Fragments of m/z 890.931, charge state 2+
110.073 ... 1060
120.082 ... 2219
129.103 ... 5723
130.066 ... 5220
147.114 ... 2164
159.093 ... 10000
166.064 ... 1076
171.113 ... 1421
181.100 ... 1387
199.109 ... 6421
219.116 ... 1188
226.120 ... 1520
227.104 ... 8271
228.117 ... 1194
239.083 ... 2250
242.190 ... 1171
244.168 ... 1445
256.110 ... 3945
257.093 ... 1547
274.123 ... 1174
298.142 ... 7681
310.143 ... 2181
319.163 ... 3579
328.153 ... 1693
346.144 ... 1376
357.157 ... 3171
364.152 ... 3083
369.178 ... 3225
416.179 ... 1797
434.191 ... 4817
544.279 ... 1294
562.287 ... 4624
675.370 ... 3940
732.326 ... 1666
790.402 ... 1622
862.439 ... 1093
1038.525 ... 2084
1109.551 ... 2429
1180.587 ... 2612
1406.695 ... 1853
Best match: WSTPEAAFTDLKDGDK (very high)
Molecular formula: C79H117N19O28 | Calculated mass: 1779.8315 Da | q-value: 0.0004 | From protein: Carnitine O-acetyltransferase mitochondrial (CSKR_100337, A0A419PDQ2) | Protein positions: 49-64 | Neutral mass: 1779.847 Da | Order not shown by the fragments: W1-S2, P4-E5, F8-T9, G14-D15
What each peak is:
120.082 → immonium F
129.103 → y1-H2O
147.114 → y1
159.093 → immonium W
171.113 → int. TP-CO
181.100 → int. TP-H2O
199.109 → int. TP
219.116 → int. AF
227.104 → int. PE
242.190 → int. LK
256.110 → b2-H2O
274.123 → b2
298.142 → int. PEA
310.143 → int. TPE-H2O
319.163 → y3
328.153 → int. TPE
346.144 → int. FTD-H2O
357.157 → b3-H2O
364.152 → int. FTD
369.178 → int. PEAA
416.179 → y4-H2O
434.191 → y4
544.279 → y5-H2O
562.287 → y5
675.370 → y6
790.402 → y7
1038.525 → y9
1109.551 → y10
1180.587 → y11
1406.695 → y13

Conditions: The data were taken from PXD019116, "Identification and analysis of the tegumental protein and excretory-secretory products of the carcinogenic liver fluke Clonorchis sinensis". The study covers Rattus norvegicus and Clonorchis sinensis. The sample: time: adult stage. The protein sample was treated with trypsin for digestion. The experiment used LTQ Orbitrap Elite as its mass spectrometer.